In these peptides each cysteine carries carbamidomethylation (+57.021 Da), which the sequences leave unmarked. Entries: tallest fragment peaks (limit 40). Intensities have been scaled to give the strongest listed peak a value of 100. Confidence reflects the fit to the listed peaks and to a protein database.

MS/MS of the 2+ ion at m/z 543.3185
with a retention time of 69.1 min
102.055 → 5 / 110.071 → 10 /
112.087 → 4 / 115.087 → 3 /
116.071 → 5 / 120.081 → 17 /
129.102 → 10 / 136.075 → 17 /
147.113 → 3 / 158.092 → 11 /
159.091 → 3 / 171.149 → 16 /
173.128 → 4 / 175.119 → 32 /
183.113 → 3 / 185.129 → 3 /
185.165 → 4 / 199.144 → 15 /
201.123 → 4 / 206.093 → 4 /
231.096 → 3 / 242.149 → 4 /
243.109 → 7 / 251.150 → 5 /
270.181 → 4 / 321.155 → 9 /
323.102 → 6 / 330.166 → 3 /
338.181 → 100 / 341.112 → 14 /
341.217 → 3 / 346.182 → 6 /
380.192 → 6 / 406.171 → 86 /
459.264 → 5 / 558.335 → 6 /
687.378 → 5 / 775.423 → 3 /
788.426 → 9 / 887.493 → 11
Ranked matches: {"VVVTEVLGGGR": "99%"}
Precursor error: -1.5 ppm; Share of listed intensity explained: 28%
Fragment annotation: immonium E at 102.06 | immonium R-NH3 at 112.09 | y1-NH3 at 158.09 | a2 at 171.15 | y1 at 175.12 | b2 at 199.14 | internal VLG at 270.18 | internal VTE at 330.17 | y4 at 346.18 | y5 at 459.26 | y6 at 558.34 | y7 at 687.38 | y8 at 788.43 | y9 at 887.49

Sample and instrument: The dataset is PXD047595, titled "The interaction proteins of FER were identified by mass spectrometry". Sample origin: Arabidopsis thaliana. The protein sample was treated with trypsin for digestion. Spectra were recorded on Q Exactive Plus using HCD fragmentation.